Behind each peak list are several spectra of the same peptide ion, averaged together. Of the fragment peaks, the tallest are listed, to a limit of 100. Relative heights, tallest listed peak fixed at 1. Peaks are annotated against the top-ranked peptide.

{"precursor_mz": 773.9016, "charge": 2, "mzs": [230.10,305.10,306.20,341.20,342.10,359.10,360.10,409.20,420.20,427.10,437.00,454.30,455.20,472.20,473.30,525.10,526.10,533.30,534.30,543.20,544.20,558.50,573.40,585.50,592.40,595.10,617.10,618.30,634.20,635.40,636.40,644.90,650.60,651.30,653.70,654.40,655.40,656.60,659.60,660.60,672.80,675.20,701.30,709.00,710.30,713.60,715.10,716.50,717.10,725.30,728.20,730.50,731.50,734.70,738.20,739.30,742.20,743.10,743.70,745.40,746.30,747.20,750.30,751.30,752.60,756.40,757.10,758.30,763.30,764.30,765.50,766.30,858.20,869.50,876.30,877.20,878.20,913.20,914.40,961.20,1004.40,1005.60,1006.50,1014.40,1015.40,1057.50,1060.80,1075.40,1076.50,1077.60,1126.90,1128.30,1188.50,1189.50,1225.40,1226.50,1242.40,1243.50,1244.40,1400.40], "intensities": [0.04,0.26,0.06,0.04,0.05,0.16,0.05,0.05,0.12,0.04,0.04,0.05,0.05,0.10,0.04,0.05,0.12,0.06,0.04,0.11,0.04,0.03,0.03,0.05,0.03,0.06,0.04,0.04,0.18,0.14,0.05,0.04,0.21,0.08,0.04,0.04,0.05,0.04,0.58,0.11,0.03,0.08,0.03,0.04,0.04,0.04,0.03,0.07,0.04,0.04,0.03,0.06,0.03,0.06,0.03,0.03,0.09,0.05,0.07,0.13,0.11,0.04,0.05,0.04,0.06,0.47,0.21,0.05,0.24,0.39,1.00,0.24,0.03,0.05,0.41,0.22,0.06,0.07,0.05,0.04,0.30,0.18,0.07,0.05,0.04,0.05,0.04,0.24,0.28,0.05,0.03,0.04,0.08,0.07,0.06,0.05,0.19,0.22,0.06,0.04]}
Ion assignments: y3 at 305.10, y4 at 420.20, y5 at 533.30, y6 at 634.20, y7 at 763.30, y8 at 876.30, y9 at 1004.40, y10 at 1075.40, y11 at 1188.50, y12(2+) at 659.60, b2 at 230.10, b3 at 359.10, b4 at 472.20, b5 at 543.20, b9 at 1014.40, b11 at 1242.40, y10-H2O at 1057.50, b3-NH3 at 342.10, b4-NH3 at 455.20, b5-H2O at 525.10, b5-NH3 at 526.10, b11-NH3 at 1225.40, b3 isotope at 360.10, b4 isotope at 473.30, b5 isotope at 544.20, y8 isotope at 877.20, y9 isotope at 1005.60, y11 isotope at 1189.50, b11-NH3 isotope at 1226.50
Likeliest peptide: NDELAKLETLDTGK (99%)
Mods: none | Calculated monoisotopic mass: 1545.7886 Da | Source protein: Betaine aldehyde dehydrogenase (betB, P17445) | Position in protein: 83-96 | Species: Escherichia coli | Order not fixed by the main ion series: N1-D2, T12-K14

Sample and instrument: The sample derives from Escherichia coli. Fragmentation method: CID. Fragment m/z values are accurate only to about 0.5.